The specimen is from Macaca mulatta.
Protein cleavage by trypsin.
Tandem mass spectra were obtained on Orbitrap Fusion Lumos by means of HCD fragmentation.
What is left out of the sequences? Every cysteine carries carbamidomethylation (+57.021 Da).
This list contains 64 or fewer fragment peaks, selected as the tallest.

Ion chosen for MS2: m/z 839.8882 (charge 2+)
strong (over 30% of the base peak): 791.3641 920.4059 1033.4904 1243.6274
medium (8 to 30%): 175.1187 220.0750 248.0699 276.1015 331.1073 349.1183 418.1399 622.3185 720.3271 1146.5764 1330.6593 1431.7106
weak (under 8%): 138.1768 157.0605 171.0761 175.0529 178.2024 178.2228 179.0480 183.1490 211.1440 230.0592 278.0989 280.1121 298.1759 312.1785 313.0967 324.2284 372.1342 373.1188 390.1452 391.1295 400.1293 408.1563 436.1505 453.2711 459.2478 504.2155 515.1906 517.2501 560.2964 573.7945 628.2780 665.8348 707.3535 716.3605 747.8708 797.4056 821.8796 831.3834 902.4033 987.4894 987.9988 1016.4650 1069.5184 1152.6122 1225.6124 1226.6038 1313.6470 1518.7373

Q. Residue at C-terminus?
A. The residue is arginine (R).

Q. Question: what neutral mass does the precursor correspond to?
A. First m/z − 1.00728, then × 2: 1677.762 Da.

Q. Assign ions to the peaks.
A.
m/z 175.12: y1
m/z 312.18: y2
m/z 459.25: y3
m/z 560.30: y4
m/z 720.33: y5
m/z 791.36: y6
m/z 920.41: y7
m/z 1033.49: y8
m/z 517.25: y8++
m/z 1146.58: y9
m/z 573.79: y9++
m/z 1243.63: y10
m/z 622.32: y10++
m/z 1330.66: y11
m/z 665.83: y11++
m/z 1431.71: y12
m/z 716.36: y12++
m/z 1518.74: y13
m/z 248.07: b2
m/z 349.12: b3
m/z 436.15: b4
m/z 902.40: y7-H2O
m/z 1016.47: y8-NH3
m/z 1225.61: y10-H2O
m/z 1226.60: y10-NH3
m/z 707.35: y12-H2O++
m/z 230.06: b2-H2O
m/z 331.11: b3-H2O
m/z 418.14: b4-H2O
m/z 515.19: b5-H2O
m/z 628.28: b6-H2O
m/z 220.08: a2
m/z 408.16: a4
m/z 831.38: prec-NH3++
m/z 183.15: internal PL-CO
m/z 211.14: internal PL
m/z 298.18: internal SPL
m/z 324.23: internal PLL
m/z 453.27: internal PLLE

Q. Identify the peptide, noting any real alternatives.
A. CSTSPLLEACTFHR 99%